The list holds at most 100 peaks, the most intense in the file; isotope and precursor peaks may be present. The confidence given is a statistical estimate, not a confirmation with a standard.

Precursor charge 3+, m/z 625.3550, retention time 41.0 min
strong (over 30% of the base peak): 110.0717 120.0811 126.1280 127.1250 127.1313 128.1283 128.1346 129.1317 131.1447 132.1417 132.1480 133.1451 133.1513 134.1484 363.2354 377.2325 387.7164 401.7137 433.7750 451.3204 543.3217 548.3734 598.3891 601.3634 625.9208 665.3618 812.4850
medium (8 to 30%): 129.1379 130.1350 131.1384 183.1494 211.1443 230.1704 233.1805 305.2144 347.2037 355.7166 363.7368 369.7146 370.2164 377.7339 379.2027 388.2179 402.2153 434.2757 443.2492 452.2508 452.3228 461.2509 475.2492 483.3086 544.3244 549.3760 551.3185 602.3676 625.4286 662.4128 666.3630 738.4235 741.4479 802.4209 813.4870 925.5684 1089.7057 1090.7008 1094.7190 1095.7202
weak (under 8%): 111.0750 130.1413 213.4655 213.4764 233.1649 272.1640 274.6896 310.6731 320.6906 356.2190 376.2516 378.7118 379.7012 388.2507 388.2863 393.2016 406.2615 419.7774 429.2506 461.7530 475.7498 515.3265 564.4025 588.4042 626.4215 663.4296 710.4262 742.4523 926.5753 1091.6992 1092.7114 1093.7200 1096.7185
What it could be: {"[TMTpro]-M[Oxidation]VNHFIAE[Methyl]FK[TMTpro]": 0.90}
Monoisotopic mass: 1873.0417 Da
Precursor error: +0.8 ppm
Matched intensity: 65%
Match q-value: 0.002
Source protein: Heat shock cognate 71 kDa protein (HSPA8, P11142)
Residues: 237-246
Precursor neutral mass: 1873.043 Da
Order not fixed by the main ion series: none
Fragment annotation: 110.0717 [Imm-H] | 111.0750 [Imm-H M+1] | 120.0811 [Imm-F] | 126.1280 [tag reporter] | 127.1250 [tag reporter] | 127.1313 [tag reporter] | 128.1283 [tag reporter] | 128.1346 [tag reporter] | 129.1317 [tag reporter] | 129.1379 [tag reporter] | 130.1350 [tag reporter] | 130.1413 [tag reporter] | 131.1384 [tag reporter] | 131.1447 [tag reporter] | 132.1417 [tag reporter] | 132.1480 [tag reporter] | 133.1451 [tag reporter] | 133.1513 [tag reporter] | 134.1484 [tag reporter] | 305.2144 [tag ion] | 393.2016 [b4-NH3^2] | 401.7137 [b4^2] | 402.2153 [b4^2 M+1] | 451.3204 [y1] | 452.2508 [b1] | 452.3228 [y1 M+1] | 475.2492 [b5^2] | 475.7498 [b5^2 M+1] | 551.3185 [b2] | 598.3891 [y2] | 601.3634 [b3-CH4SO] | 602.3676 [b3-CH4SO M+1] | 665.3618 [b3] | 666.3630 [b3 M+1] | 738.4235 [b4-CH4SO] | 741.4479 [y3] | 742.4523 [y3 M+1] | 802.4209 [b4] | 812.4850 [y4] | 813.4870 [y4 M+1] | 925.5684 [y5] | 926.5753 [y5 M+1]

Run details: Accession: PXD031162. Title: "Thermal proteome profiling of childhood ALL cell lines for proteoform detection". In terms of species, the sample is from Homo sapiens. Digestion was done with trypsin. Instrument: Q Exactive HF (fragmentation by HCD).